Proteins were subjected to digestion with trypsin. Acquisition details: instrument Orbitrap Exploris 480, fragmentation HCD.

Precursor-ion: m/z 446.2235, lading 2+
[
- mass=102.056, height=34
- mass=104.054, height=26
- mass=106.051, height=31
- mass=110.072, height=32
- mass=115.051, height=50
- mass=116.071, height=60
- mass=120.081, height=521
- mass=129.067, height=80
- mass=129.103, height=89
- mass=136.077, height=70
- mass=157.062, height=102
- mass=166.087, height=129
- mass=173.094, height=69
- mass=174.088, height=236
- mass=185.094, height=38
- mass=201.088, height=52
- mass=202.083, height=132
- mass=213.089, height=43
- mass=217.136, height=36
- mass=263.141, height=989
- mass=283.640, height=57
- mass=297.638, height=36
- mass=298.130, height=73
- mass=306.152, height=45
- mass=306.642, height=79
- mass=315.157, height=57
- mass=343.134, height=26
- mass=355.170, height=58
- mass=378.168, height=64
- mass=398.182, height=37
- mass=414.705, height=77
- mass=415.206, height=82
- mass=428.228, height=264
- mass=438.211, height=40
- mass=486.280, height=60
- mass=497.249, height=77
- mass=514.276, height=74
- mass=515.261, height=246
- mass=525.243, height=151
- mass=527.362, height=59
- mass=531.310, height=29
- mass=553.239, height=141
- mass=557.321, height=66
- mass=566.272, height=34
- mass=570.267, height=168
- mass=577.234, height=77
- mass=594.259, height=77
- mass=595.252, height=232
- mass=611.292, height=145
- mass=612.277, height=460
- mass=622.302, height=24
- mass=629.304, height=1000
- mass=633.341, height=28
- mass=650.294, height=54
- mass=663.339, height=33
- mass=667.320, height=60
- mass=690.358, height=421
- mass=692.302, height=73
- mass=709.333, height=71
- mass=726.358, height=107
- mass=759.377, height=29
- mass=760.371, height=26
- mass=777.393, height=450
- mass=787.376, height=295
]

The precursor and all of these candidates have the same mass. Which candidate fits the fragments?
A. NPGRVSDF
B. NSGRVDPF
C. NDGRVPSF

Result: B, NSGRVDPF. A count of matched b and y ions gives 3 for A, 12 for B and 3 for C.

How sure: near certain
Matched peaks: 120.081 = imm(F); 166.087 = y1; 174.088 = a2; 185.094 = DP-CO internal; 202.083 = b2; 213.089 = DP internal; 263.141 = y2; 306.152 = b6-H2O++; 306.642 = b6-NH3++; 315.157 = b6++; 355.170 = b7-NH3++; 378.168 = y3; 398.182 = b4-NH3; 415.206 = b4; 428.228 = GRVD internal; 486.280 = a5; 497.249 = b5-NH3; 514.276 = b5; 611.292 = b6-H2O; 612.277 = b6-NH3; 629.304 = b6; 633.341 = y5; 690.358 = y6; 709.333 = b7-NH3; 726.358 = b7; 759.377 = y7-H2O; 760.371 = y7-NH3; 777.393 = y7